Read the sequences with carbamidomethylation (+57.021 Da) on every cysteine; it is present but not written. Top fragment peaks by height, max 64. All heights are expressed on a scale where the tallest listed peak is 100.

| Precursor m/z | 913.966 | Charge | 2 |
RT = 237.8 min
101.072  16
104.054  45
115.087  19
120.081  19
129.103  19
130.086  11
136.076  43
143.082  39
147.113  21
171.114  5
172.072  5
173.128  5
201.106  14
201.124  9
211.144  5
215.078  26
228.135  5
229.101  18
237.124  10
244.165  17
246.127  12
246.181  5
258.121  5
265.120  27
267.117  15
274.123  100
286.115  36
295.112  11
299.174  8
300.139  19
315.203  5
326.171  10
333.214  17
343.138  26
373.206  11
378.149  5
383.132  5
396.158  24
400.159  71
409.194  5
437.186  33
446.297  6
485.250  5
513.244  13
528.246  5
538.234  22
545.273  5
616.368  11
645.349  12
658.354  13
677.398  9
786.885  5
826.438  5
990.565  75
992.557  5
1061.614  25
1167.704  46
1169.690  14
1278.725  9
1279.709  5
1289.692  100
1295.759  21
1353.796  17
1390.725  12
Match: [Carbamyl]-VMYTPMAPGNYLISVK, 0.99
Modifications: carbamylation on the N-terminus | Molecular formula: C83H131N19O23S2 | Share of listed intensity explained: 62% | Organism: Homo sapiens
Peak annotations: 147.11 = y_1, 246.18 = y_2, 333.21 = y_3, 446.30 = y_4, 990.57 = y_9, 1289.69 = y_12, 645.35 = y_12^2, 143.08 = b_1, 274.12 = b_2, 437.19 = b_3, 538.23 = b_4, 129.10 = y_1-H2O, 130.09 = y_1-NH3, 315.20 = y_3-H2O, 115.09 = a_1, 246.13 = a_2, 409.19 = a_3, 172.07 = internal-GN, 173.13 = internal-IS-CO, 201.11 = internal-PM-CO, 201.12 = internal-IS, 229.10 = internal-PM, 237.12 = internal-YT-CO, 265.12 = internal-YT, 267.12 = internal-MY-CO, 295.11 = internal-MY, 300.14 = internal-PMA, 378.15 = internal-MYT-H2O, 396.16 = internal-MYT, 545.27 = internal-PGNYL, 658.35 = internal-PGNYLI, 104.05 = imm. M, 136.08 = imm. Y

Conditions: Sample: Homo sapiens. Recorded for this sample: material: cell line; strain: IGROV1. Proteolysis: trypsin. Frag. method: HCD.